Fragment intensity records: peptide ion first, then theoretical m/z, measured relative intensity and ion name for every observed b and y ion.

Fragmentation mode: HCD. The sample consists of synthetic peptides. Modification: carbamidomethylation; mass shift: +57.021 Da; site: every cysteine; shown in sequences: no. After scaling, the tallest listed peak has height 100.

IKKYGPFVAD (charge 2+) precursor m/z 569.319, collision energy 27
{134.045, 21} = y1
{205.082, 90} = y2
{242.186, 41} = b2
{304.150, 13} = y3
{370.281, 12} = b3
{417.747, 16} = b7++
{451.219, 2} = y4
{467.281, 79} = b8++
{502.800, 100} = b9++
{512.777, 70} = y9++
{533.345, 21} = b4
{548.271, 15} = y5
{590.366, 9} = b5
{605.293, 17} = y6
{687.419, 3} = b6
{768.356, 14} = y7
{834.487, 26} = b7
{896.451, 98} = y8
{933.556, 50} = b8
{1004.593, 3} = b9
{1024.546, 19} = y9

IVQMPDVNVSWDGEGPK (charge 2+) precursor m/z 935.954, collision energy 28
{213.160, 15} = b2
{244.166, 1} = y2
{301.187, 5} = y3
{341.218, 100} = b3
{472.259, 11} = b4
{487.251, 9} = y5
{602.278, 5} = y6
{700.328, 24} = y13++
{765.848, 14} = y14++
{783.407, 2} = b7
{788.357, 6} = y7
{829.878, 5} = y15++
{875.389, 22} = y8
{879.412, 2} = y16++
{974.458, 7} = y9
{996.518, 2} = b9
{1088.501, 17} = y10
{1187.569, 6} = y11
{1302.596, 5} = y12
{1399.649, 90} = y13
{1530.689, 11} = y14
{1658.748, 1} = y15

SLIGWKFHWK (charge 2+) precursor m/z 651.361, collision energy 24
{147.113, 28} = y1
{201.123, 61} = b2
{314.207, 17} = b3
{333.192, 52} = y2
{371.229, 10} = b4
{470.251, 10} = y3
{494.761, 43} = y7++
{551.303, 92} = y8++
{578.309, 33} = b9++
{617.319, 23} = y4
{745.414, 30} = y5
{931.494, 21} = y6
{969.531, 61} = b8
{988.515, 100} = y7
{1101.599, 40} = y8
{1155.610, 33} = b9

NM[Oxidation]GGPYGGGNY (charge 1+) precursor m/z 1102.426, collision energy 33
{262.086, 22} = b2
{296.124, 7} = y2
{319.107, 8} = b3
{376.129, 28} = b4
{410.167, 4} = y4
{467.188, 20} = y5
{630.252, 10} = y6
{636.245, 15} = b6
{693.266, 8} = b7
{727.305, 100} = y7
{750.288, 3} = b8
{784.326, 35} = y8
{807.309, 6} = b9
{841.348, 25} = y9
{921.352, 9} = b10
{988.383, 5} = y10

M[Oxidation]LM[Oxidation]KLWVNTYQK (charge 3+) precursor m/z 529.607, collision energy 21
{147.113, 12} = y1
{261.127, 10} = b2
{327.166, 6} = y5++
{376.701, 14} = y6++
{418.214, 37} = b6++
{438.235, 12} = y3
{467.748, 31} = b7++
{469.740, 8} = y7++
{524.770, 10} = b8++
{536.257, 6} = b4
{539.282, 22} = y4
{575.293, 8} = b9++
{590.330, 10} = y9++
{649.341, 29} = b5
{653.325, 100} = y5
{656.825, 4} = b10++
{663.847, 43} = y10++
{720.389, 12} = y11++
{752.394, 45} = y6
{835.420, 31} = b6
{934.489, 10} = b7
{938.473, 10} = y7

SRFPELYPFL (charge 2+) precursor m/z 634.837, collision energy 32
{132.102, 9} = y1
{244.140, 5} = b2
{279.170, 21} = y2
{376.223, 45} = y3
{391.209, 4} = b3
{447.229, 4} = b7++
{495.756, 5} = b8++
{539.286, 6} = y4
{617.304, 15} = b5
{730.388, 34} = b6
{893.452, 100} = b7
{1137.573, 9} = b9

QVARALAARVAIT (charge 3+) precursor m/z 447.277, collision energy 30
{120.066, 88} = y1
{233.150, 3} = y2
{391.238, 3} = b8++
{469.288, 16} = b9++
{518.822, 5} = b10++
{521.330, 3} = y10++
{526.310, 2} = b5
{554.341, 50} = b11++
{556.849, 100} = y11++
{559.356, 3} = y5
{606.383, 36} = y12++
{610.883, 28} = b12++
{630.393, 14} = y6
{701.430, 31} = y7
{814.515, 3} = y8
{885.552, 5} = y9